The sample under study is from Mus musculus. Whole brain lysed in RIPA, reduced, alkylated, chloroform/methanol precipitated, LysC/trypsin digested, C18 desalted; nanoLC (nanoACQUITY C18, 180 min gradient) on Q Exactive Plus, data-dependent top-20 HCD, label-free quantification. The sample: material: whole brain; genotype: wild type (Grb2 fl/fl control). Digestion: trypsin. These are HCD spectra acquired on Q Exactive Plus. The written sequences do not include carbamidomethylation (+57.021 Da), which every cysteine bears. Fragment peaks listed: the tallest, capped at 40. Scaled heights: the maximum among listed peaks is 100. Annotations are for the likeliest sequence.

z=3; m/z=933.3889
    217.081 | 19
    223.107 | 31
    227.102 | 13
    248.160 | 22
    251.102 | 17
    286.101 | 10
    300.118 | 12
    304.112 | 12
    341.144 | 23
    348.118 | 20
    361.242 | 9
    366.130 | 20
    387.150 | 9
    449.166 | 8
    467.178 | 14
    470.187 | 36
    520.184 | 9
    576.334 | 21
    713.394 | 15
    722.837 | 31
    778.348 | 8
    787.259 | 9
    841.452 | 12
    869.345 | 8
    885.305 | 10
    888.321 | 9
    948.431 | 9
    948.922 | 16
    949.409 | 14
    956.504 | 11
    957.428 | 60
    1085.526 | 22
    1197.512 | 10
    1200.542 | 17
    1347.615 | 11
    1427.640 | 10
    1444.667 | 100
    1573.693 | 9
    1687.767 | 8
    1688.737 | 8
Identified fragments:
  1444.67 y12
  957.43 y16(2+)
  470.19 int(PENE)
  722.84 y12(2+)
  223.11 a2
  341.14 int(PEN)
  248.16 y2
  1085.53 y9
  576.33 y5
  366.13 b3
  348.12 b3-H2O
  217.08 int(DT)
  251.10 b2
  1200.54 y10
  948.92 y16-NH3(2+)
  713.39 y6
  467.18 b4
  227.10 int(PE)
  841.45 y7
  300.12 int(SDP)
  304.11 int(SDT)
  1347.62 y11
  885.31 b8
  286.10 int(SDT-H2O)
  1427.64 y12-NH3
  1573.69 y13
  948.43 y16-H2O(2+)
  361.24 y3
  778.35 y13-H2O(2+)
  1687.77 y14
  449.17 b4-H2O
Sequences that fit:
1. YSDTTDSDPENEPFDEDQHSQITK 0.99
Chemical formula: C116H168N30O51 | Theoretical neutral mass: 2797.1475 Da | Precursor error: -0.9 ppm | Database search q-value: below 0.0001 | Taxon: Mus musculus | Observed mass: 2797.145 Da | Stretches of unproven order: Y1-S2, T5-D8, P9-E10, E16-D17, S20-Q21, T23-K24